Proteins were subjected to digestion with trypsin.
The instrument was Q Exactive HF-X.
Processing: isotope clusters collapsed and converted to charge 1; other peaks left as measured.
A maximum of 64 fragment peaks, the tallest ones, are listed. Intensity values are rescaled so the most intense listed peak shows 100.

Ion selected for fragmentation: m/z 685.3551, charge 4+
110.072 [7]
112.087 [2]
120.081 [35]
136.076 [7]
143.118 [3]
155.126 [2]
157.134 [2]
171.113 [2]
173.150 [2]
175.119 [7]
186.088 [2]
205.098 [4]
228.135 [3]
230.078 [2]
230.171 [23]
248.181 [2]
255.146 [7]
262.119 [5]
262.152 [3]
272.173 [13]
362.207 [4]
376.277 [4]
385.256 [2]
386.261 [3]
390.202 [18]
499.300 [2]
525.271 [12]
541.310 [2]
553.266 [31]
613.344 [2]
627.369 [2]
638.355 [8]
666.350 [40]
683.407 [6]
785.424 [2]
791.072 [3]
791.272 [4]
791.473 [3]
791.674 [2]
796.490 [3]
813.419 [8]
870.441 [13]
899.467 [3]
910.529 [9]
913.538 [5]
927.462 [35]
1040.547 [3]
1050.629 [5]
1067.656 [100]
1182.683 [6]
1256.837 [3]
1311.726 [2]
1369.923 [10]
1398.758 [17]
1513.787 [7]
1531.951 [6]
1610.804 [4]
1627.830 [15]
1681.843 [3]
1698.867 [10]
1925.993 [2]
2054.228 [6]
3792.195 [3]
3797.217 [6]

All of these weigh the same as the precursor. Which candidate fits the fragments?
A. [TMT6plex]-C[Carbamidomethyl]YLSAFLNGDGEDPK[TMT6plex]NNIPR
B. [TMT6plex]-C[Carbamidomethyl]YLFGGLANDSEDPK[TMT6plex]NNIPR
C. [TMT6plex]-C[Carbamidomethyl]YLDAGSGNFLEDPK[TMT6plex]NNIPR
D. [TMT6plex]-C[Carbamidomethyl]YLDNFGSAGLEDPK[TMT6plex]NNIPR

B, namely [TMT6plex]-C[Carbamidomethyl]YLFGGLANDSEDPK[TMT6plex]NNIPR. Matched b and y fragment ions: 11 for A, 20 for B, 11 for C and 11 for D.

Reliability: 99%
Peak labels: 112.087 = imm(R-NH3), 120.081 = imm(F), 136.076 = imm(Y), 143.118 = int(GL-CO), 171.113 = int(GL), 175.119 = y1, 186.088 = int(AN), 205.098 = int(FG), 228.135 = int(NI), 230.078 = int(ND), 230.171 = intact tag, 255.146 = y2-NH3, 262.119 = int(FGG), 272.173 = y2, 362.207 = a1, 385.256 = y3, 390.202 = b1, 499.300 = y4, 525.271 = a2, 553.266 = b2, 613.344 = y5, 638.355 = a3, 666.350 = b3, 683.407 = int(PK[TMT6plex]NN), 785.424 = a4, 796.490 = int(PK[TMT6plex]NNI), 813.419 = b4, 870.441 = b5, 899.467 = a6, 927.462 = b6, 1040.547 = b7, 1050.629 = y7-NH3, 1067.656 = y7, 1182.683 = y8, 1311.726 = y9, 1398.758 = y10, 1513.787 = y11, 1610.804 = y12-NH3, 1627.830 = y12, 1681.843 = y13-NH3, 1698.867 = y13, 1925.993 = y16